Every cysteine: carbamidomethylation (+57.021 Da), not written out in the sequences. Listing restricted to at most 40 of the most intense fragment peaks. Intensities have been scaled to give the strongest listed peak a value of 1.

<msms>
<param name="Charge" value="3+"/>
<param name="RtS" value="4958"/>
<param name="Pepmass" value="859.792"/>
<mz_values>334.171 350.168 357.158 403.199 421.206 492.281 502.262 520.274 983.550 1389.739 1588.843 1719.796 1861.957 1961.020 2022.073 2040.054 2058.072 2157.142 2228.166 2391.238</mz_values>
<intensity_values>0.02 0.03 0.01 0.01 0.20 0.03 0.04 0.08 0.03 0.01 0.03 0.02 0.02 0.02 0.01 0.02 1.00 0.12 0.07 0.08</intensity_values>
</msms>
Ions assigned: y14 = 1588.843, y16 +CL = 1861.957, y17 +V = 1961.020, y18 +P = 2058.072, y19 +V = 2157.142, y20 +A = 2228.166, y21 +Y = 2391.238, b3 +SVY = 350.168, b4 +A = 421.206, b5 +V = 520.274, y18-H2O = 2040.054, b4-H2O = 403.199, b5-H2O = 502.262, a5 = 492.281, int(PVC) = 357.158
Peptide: SVYAVPVCLPTPHLAQNELEAIR
Estimated confidence: fairly confident
Modifications: only the fixed ones; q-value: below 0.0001; Precursor neutral mass: 2576.354 Da; Order not fixed by the main ion series: S1-V2, C8-L9, P10-R23

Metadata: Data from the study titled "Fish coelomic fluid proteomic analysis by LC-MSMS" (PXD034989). The peptides result from digestion with trypsin. The experiment used timsTOF Pro as its mass spectrometer.